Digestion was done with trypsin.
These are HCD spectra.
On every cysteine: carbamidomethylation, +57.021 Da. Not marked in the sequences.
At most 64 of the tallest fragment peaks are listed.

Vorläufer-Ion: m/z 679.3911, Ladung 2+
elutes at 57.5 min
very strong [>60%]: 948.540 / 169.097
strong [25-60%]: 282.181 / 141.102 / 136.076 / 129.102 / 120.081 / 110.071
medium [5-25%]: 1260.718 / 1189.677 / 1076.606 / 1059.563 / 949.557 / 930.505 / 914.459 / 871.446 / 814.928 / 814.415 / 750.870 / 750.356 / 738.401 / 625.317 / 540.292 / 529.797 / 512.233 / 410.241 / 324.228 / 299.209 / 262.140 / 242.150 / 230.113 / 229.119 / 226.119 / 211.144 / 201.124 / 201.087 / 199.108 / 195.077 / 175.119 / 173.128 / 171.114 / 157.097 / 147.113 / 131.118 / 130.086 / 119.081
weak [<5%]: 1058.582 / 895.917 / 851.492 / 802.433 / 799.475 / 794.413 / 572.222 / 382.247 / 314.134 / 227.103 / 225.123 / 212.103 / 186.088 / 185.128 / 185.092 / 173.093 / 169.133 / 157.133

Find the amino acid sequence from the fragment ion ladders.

The neutral mass of the precursor (m/z 679.3911, 2+) is 1356.768 Da.

y ions in order from the C-terminus, measured from water plus a proton (19.018):
y1 147.113: +128.095 = K
y2 262.140: +115.027 = D
y4 512.233: +250.093 = possibly S + Y
y5 625.317: +113.084 = L/I
y6 738.401: +113.084 = L/I
y7 851.492: +113.091 = L/I
y8 948.540: +97.048 = P
y9 1076.606: +128.066 = Q
y10 1189.677: +113.071 = L/I
y11 1260.718: +71.041 = A
Spacing between the final y ion and MH+: 97.06 = P

Take a proton (1.007) as the start and read the b series from the N-terminus:
b2 169.097: +168.090 = possibly A + P
b3 282.181: +113.084 = L/I
b4 410.241: +128.060 = Q

So far the sequence reads PALQPLLL[gap 250.093]DK, with masses in place of the unread parts. L stands for leucine or isoleucine, which have the same mass.

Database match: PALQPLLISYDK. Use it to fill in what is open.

SY weighs 250.095, for the gap of 250.093.
Calculated mass 1356.765 Da; observed 1356.768 Da.

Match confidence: very strong
Peak labels: {"129.102": "y1-H2O", "130.086": "y1-NH3", "136.076": "Y immonium", "141.102": "a2", "147.113": "y1", "157.133": "internal AL-CO", "169.097": "b2", "173.128": "internal IS-CO", "185.128": "internal AL", "201.124": "internal IS", "211.144": "internal PL", "226.119": "internal QP", "242.150": "internal LQ", "262.140": "y2", "282.181": "b3", "324.228": "internal PLL", "382.247": "a4", "410.241": "b4", "512.233": "y4", "529.797": "y9-H2O++", "625.317": "y5", "738.401": "y6", "851.492": "y7", "948.540": "y8", "1058.582": "y9-H2O", "1059.563": "y9-NH3", "1076.606": "y9", "1189.677": "y10", "1260.718": "y11"}